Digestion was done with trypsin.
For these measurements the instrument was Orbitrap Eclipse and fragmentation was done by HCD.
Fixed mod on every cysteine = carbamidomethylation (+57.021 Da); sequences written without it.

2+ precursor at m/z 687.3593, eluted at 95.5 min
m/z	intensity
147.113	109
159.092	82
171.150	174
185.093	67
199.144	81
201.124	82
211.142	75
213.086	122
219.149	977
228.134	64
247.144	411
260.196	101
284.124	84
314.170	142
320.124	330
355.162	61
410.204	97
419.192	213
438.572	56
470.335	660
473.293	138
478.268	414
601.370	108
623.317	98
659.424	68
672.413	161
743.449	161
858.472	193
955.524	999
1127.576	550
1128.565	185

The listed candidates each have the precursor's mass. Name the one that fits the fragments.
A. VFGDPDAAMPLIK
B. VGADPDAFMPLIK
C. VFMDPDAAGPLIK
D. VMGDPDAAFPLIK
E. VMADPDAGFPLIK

Choice A (VFGDPDAAMPLIK). Matches among the b and y ions: 12 for A, 5 for B, 5 for C, 3 for D and 3 for E.

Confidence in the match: 99%
Fragment assignments: 147.113 y1; 185.093 int DP-CO; 211.142 int PL; 213.086 int DP; 219.149 a2; 247.144 b2; 260.196 y2; 284.124 int PDA; 320.124 int FGD; 355.162 int PDAA; 419.192 b4; 470.335 y4; 478.268 y9++; 601.370 y5; 672.413 y6; 743.449 y7; 858.472 y8; 955.524 y9; 1127.576 y11